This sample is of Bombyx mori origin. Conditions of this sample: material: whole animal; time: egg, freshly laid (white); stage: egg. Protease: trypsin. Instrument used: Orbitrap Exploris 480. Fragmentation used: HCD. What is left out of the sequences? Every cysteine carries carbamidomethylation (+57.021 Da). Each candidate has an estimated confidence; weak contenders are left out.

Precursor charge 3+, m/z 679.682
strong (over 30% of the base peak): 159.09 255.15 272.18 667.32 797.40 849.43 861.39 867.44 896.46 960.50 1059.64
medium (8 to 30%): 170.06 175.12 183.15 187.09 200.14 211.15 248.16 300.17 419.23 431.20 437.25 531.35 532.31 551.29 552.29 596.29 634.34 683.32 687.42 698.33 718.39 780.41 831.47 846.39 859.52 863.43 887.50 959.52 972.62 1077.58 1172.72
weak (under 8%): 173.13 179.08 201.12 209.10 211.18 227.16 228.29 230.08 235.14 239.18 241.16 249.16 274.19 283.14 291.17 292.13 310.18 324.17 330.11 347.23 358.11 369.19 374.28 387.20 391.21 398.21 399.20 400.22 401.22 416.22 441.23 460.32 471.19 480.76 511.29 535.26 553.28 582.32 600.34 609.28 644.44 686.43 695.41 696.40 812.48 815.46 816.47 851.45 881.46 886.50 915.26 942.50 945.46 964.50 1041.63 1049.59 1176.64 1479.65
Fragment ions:
- y1, 175.12
- y2, 274.19
- y3, 437.25
- y4, 551.29
- y5, 698.33
- y6, 861.39
- y6^2+, 431.20
- b2, 241.16
- b5, 596.29
- b6, 667.32
- b7, 780.41
- b8, 867.44
- b9, 964.50
- b10, 1077.58
- b11, 1176.64
- y5-CH4SO, 634.34
- y6-CH4SO, 797.40
- y6-CH4SO^2+, 399.20
- y7-CH4SO, 896.46
- b3-H2O, 310.18
- b8-H2O, 849.43
- a10, 1049.59
Ranked matches:
- [Formyl]-IVSMHALSPIVYM[Oxidation]NYVR | good, 90%
Modifications: formylation on the N-terminus and oxidation on M13
Explained intensity: 37%
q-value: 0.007
Source protein: Egg-specific protein (693022, Q17219)
Protein positions: 348-364
Protein's organism: Bombyx mori
Measured neutral mass: 2036.024 Da
Order not fixed by the main ion series: I1-V2, S3-H5